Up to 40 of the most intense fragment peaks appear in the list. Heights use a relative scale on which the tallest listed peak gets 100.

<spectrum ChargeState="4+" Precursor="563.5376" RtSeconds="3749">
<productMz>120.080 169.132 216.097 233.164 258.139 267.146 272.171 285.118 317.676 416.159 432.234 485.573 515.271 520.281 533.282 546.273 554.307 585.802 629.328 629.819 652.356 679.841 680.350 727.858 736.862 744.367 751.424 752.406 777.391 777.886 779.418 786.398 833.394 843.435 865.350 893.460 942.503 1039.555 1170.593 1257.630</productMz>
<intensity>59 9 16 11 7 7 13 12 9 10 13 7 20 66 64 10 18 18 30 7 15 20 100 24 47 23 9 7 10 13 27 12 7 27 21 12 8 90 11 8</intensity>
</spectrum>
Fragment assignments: 744.367 [y5], 843.435 [y6], 942.503 [y7], 1039.555 [y8], 520.281 [y8^2], 1170.593 [y9], 585.802 [y9^2], 1257.630 [y10], 679.841 [y11^2], 736.862 [y12^2], 786.398 [y13^2], 432.234 [b3], 533.282 [b4], 267.146 [b4^2], 680.350 [b5], 779.418 [b6], 893.460 [b7], 727.858 [y12-H2O^2], 777.391 [y13-H2O^2], 777.886 [y13-NH3^2], 515.271 [b4-H2O], 258.139 [b4-H2O^2], 652.356 [a5], 751.424 [a6], 216.097 [int. NT], 120.080 [F immonium]
Suggested sequence: RFQTFVNTSMPVVDYYRK
Certainty: confident, 99%
Alternatives: none
Elemental formula: C103H155N27O28S
Intensity explained: 81%
Bonds covered: 11 of 17
Measured neutral mass: 2250.121 Da

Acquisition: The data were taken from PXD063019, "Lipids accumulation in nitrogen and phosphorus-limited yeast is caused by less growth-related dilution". The study's record names Yarrowia lipolytica and Rhodotorula toruloides. Conditions of this sample: strain: IFO0880; material: cells; method: label-free data-dependent acquisition, Orbitrap Fusion Lumos. The sample was digested using trypsin. Note that fragmentation was by HCD.